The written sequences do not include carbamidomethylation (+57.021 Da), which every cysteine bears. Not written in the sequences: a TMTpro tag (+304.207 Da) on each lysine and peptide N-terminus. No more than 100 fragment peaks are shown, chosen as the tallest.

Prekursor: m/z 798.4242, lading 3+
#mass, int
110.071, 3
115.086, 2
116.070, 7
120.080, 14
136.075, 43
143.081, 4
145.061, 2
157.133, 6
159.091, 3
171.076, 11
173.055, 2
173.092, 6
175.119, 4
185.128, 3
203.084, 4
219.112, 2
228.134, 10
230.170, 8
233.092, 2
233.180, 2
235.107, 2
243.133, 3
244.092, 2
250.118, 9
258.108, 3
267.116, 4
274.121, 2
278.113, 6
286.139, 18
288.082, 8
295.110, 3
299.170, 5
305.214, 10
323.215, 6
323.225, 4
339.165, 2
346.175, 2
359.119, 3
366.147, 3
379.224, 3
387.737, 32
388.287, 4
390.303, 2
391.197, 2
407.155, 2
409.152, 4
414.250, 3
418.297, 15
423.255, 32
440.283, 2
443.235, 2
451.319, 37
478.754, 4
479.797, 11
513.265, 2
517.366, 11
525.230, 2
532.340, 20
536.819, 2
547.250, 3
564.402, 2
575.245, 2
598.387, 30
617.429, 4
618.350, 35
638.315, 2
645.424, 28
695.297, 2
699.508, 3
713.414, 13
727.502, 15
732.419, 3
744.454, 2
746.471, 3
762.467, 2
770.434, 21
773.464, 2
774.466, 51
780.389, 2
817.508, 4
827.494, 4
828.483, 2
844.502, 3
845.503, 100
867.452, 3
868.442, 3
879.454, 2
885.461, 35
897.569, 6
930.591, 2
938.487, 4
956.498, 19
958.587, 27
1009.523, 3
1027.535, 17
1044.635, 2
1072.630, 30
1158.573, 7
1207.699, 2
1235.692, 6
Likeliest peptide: LNLEAINYMAADGDFK
Probability: 99%
Not ruled out: n/a
PTMs: only the fixed ones | Calculated monoisotopic mass: 2392.2594 Da | Mass error: -3.6 ppm | Intensity explained: 70% | Backbone bonds with an ion: 15 of 15 | Observed mass: 2392.251 Da | Stretches of unproven order: none
Fragment matches: {"int AA-CO": 115.086, "Imm-F": 120.080, "Imm-Y": 136.075, "int AA": 143.081, "int DG-CO": 145.061, "int AI-CO": 157.133, "int DG": 173.055, "int AI": 185.128, "int MA": 203.084, "int NL": 228.134, "int LE": 243.133, "int ADG": 244.092, "int NY-CO": 250.118, "int AAD": 258.108, "int YM-CO": 267.116, "int MAA": 274.121, "int NY": 278.113, "int DGD": 288.082, "int YM": 295.110, "int AIN": 299.170, "whole tag": 305.214, "int ADGD": 359.119, "int YMA": 366.147, "a1": 390.303, "int INY": 391.197, "int NYM": 409.152, "b1": 418.297, "y5²⁺": 443.235, "y1": 451.319, "y6²⁺": 478.754, "b2": 532.340, "y2": 598.387, "a3": 617.429, "b3": 645.424, "y3": 713.414, "a4": 746.471, "y4": 770.434, "b4": 774.466, "a5": 817.508, "b5-H2O": 827.494, "b5-NH3": 828.483, "b5": 845.503, "y5-H2O": 867.452, "y5-NH3": 868.442, "y5": 885.461, "a6": 930.591, "y6-H2O": 938.487, "y6": 956.498, "b6": 958.587, "y7-H2O": 1009.523, "y7": 1027.535, "a7": 1044.635, "b7": 1072.630, "y8": 1158.573, "a8": 1207.699, "b8": 1235.692}

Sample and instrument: Sampled organism(s): Homo sapiens. Cleaved with trypsin. Note that the data were acquired on Orbitrap Exploris 480 with HCD fragmentation.